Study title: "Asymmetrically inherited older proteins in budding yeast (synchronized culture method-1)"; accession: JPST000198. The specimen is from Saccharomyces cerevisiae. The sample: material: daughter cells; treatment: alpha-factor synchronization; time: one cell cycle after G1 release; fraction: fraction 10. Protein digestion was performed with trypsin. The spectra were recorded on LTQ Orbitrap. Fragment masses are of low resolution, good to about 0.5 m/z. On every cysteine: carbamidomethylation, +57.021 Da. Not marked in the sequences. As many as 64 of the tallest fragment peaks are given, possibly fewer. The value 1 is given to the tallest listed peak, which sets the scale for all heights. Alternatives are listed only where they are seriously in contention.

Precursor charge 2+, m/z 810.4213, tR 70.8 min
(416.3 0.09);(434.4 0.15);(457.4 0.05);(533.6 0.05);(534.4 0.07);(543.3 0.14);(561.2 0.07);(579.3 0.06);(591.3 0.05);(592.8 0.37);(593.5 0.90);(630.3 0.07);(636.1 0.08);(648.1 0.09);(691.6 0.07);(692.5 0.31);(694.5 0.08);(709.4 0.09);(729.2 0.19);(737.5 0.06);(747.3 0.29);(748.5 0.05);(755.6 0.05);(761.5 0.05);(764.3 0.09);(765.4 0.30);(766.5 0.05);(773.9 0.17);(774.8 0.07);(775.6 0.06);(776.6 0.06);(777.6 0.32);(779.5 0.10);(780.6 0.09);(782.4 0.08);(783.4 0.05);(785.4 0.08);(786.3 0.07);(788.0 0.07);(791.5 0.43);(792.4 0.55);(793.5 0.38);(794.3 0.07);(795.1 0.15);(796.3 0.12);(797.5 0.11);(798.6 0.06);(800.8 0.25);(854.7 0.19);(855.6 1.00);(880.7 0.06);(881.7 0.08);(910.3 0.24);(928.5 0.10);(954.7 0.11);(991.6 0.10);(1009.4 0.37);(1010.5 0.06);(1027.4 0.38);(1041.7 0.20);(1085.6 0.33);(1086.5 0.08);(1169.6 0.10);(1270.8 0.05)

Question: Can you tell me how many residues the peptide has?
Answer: Peptide length = 14 residues.

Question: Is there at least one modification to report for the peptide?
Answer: Yes, a heavy SILAC label on R14.

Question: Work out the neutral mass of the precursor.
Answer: 1618.828 Da, where the mass equals 2 times (m/z − 1.00728).

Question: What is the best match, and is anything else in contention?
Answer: EGYTQSVYVPLTTR[Label:13C(6)]
Match probability: 99%

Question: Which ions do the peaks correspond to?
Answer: 561.2 b5-H2O; 579.3 b5; 593.5 y5; 636.1 y11^2+; 692.5 y6; 747.3 b7-H2O; 765.4 b7; 766.5 b7 13C; 855.6 y7; 928.5 b8; 954.7 y8; 1027.4 b9; 1041.7 y9; 1169.6 y10; 1270.8 y11